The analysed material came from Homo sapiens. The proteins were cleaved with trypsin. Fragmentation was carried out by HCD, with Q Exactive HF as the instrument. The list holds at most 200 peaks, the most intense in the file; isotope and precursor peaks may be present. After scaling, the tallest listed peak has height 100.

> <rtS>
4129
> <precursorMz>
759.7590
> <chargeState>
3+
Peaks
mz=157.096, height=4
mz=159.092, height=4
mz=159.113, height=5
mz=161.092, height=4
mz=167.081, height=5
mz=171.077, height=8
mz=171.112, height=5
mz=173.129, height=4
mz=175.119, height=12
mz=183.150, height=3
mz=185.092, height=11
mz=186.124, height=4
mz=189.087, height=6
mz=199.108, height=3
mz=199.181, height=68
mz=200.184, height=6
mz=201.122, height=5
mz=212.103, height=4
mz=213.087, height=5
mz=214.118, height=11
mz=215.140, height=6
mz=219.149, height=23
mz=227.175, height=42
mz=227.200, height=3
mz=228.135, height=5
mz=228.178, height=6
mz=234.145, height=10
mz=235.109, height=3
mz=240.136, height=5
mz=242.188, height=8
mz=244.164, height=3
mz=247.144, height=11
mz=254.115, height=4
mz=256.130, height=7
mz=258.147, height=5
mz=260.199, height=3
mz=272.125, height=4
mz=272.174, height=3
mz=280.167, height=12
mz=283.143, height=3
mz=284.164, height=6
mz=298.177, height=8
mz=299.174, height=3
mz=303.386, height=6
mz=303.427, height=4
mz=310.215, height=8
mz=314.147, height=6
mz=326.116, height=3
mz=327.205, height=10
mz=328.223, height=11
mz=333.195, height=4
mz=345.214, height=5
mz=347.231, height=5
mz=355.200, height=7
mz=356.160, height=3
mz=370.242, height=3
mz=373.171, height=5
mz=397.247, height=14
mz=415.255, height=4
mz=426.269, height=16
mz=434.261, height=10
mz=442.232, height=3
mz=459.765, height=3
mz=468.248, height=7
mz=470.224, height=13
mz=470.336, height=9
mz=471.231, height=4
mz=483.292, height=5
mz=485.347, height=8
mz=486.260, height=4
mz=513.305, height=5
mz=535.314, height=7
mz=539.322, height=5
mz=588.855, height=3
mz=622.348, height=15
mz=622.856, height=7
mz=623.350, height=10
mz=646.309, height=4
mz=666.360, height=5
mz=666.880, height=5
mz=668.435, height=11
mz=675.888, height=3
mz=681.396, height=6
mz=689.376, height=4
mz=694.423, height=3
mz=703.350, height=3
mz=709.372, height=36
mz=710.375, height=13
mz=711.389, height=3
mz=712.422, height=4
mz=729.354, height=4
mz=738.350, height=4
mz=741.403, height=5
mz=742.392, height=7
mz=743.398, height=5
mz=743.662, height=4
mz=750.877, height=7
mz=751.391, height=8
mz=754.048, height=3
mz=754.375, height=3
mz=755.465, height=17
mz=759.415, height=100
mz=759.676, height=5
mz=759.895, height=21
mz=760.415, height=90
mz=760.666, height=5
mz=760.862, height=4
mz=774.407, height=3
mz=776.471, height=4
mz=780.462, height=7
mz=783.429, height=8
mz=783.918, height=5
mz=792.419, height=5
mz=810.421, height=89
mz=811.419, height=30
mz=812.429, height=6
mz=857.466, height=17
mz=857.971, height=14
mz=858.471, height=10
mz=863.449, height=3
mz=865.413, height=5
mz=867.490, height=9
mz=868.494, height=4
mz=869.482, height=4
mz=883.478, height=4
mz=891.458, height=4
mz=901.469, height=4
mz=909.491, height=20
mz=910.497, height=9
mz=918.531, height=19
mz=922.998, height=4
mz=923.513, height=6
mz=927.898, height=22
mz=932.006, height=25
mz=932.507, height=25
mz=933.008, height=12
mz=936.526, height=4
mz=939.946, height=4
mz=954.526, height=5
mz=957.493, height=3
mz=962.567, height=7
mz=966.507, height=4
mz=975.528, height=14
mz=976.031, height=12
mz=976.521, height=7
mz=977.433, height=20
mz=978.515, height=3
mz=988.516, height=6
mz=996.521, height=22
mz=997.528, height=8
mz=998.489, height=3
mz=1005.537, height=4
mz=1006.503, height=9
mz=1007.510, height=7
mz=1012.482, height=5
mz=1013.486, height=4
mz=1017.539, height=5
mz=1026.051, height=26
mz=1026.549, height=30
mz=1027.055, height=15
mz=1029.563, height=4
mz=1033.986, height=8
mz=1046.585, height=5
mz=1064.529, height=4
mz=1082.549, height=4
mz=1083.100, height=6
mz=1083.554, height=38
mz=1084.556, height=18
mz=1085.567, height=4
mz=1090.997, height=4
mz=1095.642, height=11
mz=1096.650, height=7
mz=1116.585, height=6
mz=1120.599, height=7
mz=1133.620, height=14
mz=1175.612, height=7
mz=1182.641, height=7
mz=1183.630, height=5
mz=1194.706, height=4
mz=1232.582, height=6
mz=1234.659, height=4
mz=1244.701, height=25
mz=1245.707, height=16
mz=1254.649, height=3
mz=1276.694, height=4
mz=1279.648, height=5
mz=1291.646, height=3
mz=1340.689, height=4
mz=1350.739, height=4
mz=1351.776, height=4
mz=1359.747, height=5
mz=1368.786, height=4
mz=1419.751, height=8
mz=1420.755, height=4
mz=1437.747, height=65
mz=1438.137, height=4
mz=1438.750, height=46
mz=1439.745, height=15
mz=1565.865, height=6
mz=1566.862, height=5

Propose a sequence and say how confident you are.
LLTSPSLKPSAVSSVTSSTSLSK (99%)

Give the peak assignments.
234.145: y2 +SK
347.231: y3 +L
434.261: y4 +S
535.314: y5 +T
622.348: y6 +S
709.372: y7 +S
810.421: y8 +T
909.491: y9 +V
996.521: y10 +S
1083.554: y11 +S
1182.641: y12 +V
1340.689: y14 +SA
1437.747: y15 +P
1565.865: y16 +K
783.429: y16^2+
883.478: y18^2+ +SL
932.006: y19^2+ +P
975.528: y20^2+ +S
1026.051: y21^2+ +T
227.175: b2 +LL
328.223: b3 +T
415.255: b4 +S
712.422: b7 +PSL
1095.642: b11
1194.706: b12 +V
1368.786: b14 +SS
792.419: y8-H2O
978.515: y10-H2O
1419.751: y15-H2O
774.407: y16-H2O^2+
922.998: y19-H2O^2+
966.507: y20-H2O^2+
1017.539: y21-NH3^2+
310.215: b3-H2O
397.247: b4-H2O
694.423: b7-H2O
539.322: b11-H2O^2+
588.855: b12-H2O^2+
675.888: b14-H2O^2+
199.181: a2
157.096: internal SP-CO
161.092: internal TS-CO
167.081: internal SP-H2O
171.077: internal TS-H2O
171.112: internal AV
173.129: internal SL-CO
185.092: internal SP
189.087: internal TS
201.122: internal SL
215.140: internal LT
240.136: internal SAV-H2O
242.188: internal LK
254.115: internal SPS-H2O
256.130: internal PSA
258.147: internal SAV
272.125: internal SPS
280.167: internal PSL-H2O
298.177: internal PSL
355.200: internal PSAV
373.171: internal TSPS
426.269: internal PSLK
442.232: internal PSAVS
200.184: a2 isotope
228.178: b2 isotope
623.350: y6 isotope
710.375: y7 isotope
811.419: y8 isotope
812.429: y8 2nd isotope
910.497: y9 isotope
932.507: y19^2+ isotope
933.008: y19^2+ 2nd isotope
976.031: y20^2+ isotope
997.528: y10 isotope
1026.549: y21^2+ isotope
1027.055: y21^2+ 2nd isotope
1084.556: y11 isotope
1085.567: y11 2nd isotope
1096.650: b11 isotope
1420.755: y15-H2O isotope
1438.750: y15 isotope
1439.745: y15 2nd isotope
1566.862: y16 isotope

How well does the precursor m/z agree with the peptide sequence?
Calc. m/z 759.7564, error +3.4 ppm.

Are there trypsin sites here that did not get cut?
Count: 0.

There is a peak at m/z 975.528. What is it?
At m/z 975.528: y20^2+, corresponding to the last 20 residues (SPSLKPSAVSSVTSSTSLSK), charge 2+.